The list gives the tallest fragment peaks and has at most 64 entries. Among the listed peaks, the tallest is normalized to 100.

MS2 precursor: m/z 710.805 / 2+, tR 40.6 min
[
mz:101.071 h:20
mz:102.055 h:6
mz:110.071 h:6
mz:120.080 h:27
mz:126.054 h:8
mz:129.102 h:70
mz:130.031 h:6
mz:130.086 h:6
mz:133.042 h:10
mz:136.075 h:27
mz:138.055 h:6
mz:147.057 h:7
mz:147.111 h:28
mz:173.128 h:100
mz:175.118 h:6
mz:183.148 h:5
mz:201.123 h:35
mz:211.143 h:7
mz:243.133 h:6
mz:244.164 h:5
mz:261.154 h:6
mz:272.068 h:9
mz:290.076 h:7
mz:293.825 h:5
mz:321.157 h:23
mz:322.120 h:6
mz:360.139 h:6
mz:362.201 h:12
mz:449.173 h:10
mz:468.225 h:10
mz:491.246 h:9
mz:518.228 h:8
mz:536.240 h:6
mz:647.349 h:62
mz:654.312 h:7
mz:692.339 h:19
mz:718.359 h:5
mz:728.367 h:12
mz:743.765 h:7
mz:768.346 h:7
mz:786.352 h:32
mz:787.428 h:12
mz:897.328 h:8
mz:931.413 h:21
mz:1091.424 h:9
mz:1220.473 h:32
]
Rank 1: TVEC(cam)YNYETNK
Match confidence: 99%
PTMs: carbamidomethylation on C4
Molecular formula: C60H89N15O23S
Monoisotopic mass: 1419.5976 Da
Bonds covered: 9 of 10
Observed mass: 1419.595 Da
Residues whose order the peaks leave open: T1-V2
Peak assignments: 147.111 = y1, 261.154 = y2, 362.201 = y3, 491.246 = y4, 654.312 = y5, 768.346 = y6, 931.413 = y7, 1091.424 = y8, 1220.473 = y9, 201.123 = b2, 129.102 = y1-H2O, 130.086 = y1-NH3, 173.128 = a2, 102.055 = E immonium, 133.042 = C(cam) immonium, 136.075 = Y immonium

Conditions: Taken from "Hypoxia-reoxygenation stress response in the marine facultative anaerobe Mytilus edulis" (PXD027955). The sample under study is from Mytilus edulis. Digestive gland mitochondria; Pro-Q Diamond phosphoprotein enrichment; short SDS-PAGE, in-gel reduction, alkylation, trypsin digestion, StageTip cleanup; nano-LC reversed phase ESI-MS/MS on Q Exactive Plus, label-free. Sample conditions: material: digestive gland mitochondria; extract: phosphoprotein enrichment; treatment: normoxic control. Digested with trypsin.